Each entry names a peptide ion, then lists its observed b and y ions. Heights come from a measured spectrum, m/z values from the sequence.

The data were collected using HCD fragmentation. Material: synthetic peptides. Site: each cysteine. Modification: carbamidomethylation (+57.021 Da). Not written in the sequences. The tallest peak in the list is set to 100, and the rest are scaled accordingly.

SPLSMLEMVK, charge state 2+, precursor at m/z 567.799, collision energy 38
147.113	36	y1
185.092	86	b2
246.181	26	y2
298.176	26	b3
377.222	39	y3
385.208	10	b4
506.264	26	y4
516.249	13	b5
524.282	9	y9++
619.348	27	y5
629.333	7	b6
750.389	26	y6
758.375	5	b7
837.421	100	y7
950.505	47	y8
1047.558	2	y9

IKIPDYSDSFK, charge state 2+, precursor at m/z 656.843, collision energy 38
147.113	12	y1
242.186	72	b2
294.181	10	y2
355.270	65	b3
381.213	29	y3
479.711	12	y8++
496.240	16	y4
536.253	1	y9++
567.350	1	b5
583.272	22	y5
746.336	38	y6
861.362	17	y7
958.415	100	y8
1071.499	15	y9
1199.594	1	y10

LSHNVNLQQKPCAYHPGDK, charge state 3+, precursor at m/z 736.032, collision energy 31
147.113	5	y1
201.123	4	b2
338.182	17	b3
416.214	72	y4
452.225	15	b4
522.732	22	y9++
551.294	6	b5
553.273	6	y5
586.779	5	y10++
665.337	9	b6
778.421	12	b7
828.402	18	y14++
877.936	15	y15++
895.941	15	b15++
906.479	7	b8
934.957	33	y16++
947.404	6	y8
1034.538	7	b9
1044.457	100	y9
1172.552	6	y10

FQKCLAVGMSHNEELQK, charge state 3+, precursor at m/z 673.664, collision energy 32
147.113	40	y1
275.171	22	y2
276.134	76	b2
388.255	17	y3
449.225	29	y7++
492.741	16	y8++
517.298	12	y4
558.261	15	y9++
564.260	19	b4
586.772	32	y10++
636.306	30	y11++
646.341	13	y5
671.825	30	y12++
677.344	6	b5
728.367	30	y13++
748.381	13	b6
751.848	29	b13++
760.384	57	y6
808.382	61	y14++
816.369	27	b14++
847.449	12	b7
872.429	99	y15++
872.911	100	b15++
897.442	29	y7
936.940	9	b16++
984.474	36	y8
1115.515	10	y9
1172.536	63	y10
1271.605	19	y11
1342.642	15	y12

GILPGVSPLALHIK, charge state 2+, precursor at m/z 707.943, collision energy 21
147.113	1	y1
171.113	5	b2
260.197	1	y2
284.197	8	b3
381.250	1	b4
397.256	1	y3
438.271	1	b5
489.311	1	y9++
510.340	1	y4
517.821	1	y10++
537.340	5	b6
566.348	100	y11++
581.377	1	y5
622.890	17	y12++
624.372	2	b7
791.514	4	y7
878.546	7	y8
977.614	1	y9
1018.630	1	b11
1034.636	2	y10
1131.688	17	y11
1155.688	1	b12
1244.772	1	y12
1268.772	1	b13

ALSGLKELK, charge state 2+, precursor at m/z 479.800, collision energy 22
147.113	16	y1
185.128	42	b2
260.197	86	y2
272.160	9	b3
329.182	2	b4
344.224	2	y6++
387.740	75	y7++
389.239	4	y3
442.266	5	b5
444.282	21	y8++
570.361	3	b6
630.419	4	y5
687.440	15	y6
699.404	69	b7
774.472	100	y7
812.488	16	b8
887.556	1	y8

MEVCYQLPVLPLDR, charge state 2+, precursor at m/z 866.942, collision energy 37
175.119	36	y1
261.090	50	b2
290.146	3	y2
360.159	14	b3
500.283	37	y4
520.189	4	b4
613.367	10	y5
712.435	3	y6
809.488	100	y7
922.572	27	y8
1050.631	18	y9
1213.694	18	y10
1373.725	13	y11
1472.793	4	y12

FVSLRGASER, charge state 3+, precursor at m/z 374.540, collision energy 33
175.119	26	y1
247.144	2	b2
304.162	1	y2
338.180	3	y6++
366.214	1	b7++
391.194	3	y3
394.722	4	y7++
438.238	100	y8++
462.231	2	y4
487.773	43	y9++
519.252	18	y5
675.353	1	y6
818.452	1	b8

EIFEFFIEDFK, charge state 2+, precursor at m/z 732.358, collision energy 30
147.113	7	y1
243.134	43	b2
294.181	30	y2
390.202	11	b3
409.208	21	y3
473.239	6	y7++
519.245	8	b4
538.251	35	y4
611.295	1	y9++
651.335	38	y5
666.313	3	b5
798.403	69	y6
813.382	4	b6
945.472	100	y7
1074.514	46	y8
1221.583	73	y9

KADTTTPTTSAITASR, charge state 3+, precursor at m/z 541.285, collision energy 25
175.119	3	y1
200.139	1	b2
217.622	2	y4++
262.151	8	y2
274.164	12	y5++
309.682	2	y6++
315.166	1	b3
333.188	28	y3
353.198	4	y7++
358.185	2	b7++
403.722	5	y8++
408.709	8	b8++
416.214	2	b4
434.236	100	y4
459.232	2	b9++
502.772	23	y10++
517.262	4	b5
538.267	6	b11++
547.320	92	y5
553.296	2	y11++
594.809	3	b12++
618.309	32	b6
618.357	31	y6
645.333	7	b13++
654.344	1	y13++
705.389	30	y7
715.362	1	b7
806.437	15	y8
816.410	12	b8
907.484	4	y9
917.457	8	b9
1004.490	4	b10
1075.527	19	b11
1188.611	1	b12

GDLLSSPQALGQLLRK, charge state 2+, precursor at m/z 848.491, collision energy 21
286.140	20	b3
303.214	6	y2
399.224	7	b4
486.256	6	b5
562.351	6	y10++
573.288	5	b6
605.867	15	y11++
649.383	15	y12++
714.462	17	y6
762.467	100	y14++
775.438	8	b15++
827.546	6	y7
1123.695	42	y10
1210.727	15	y11
1297.759	15	y12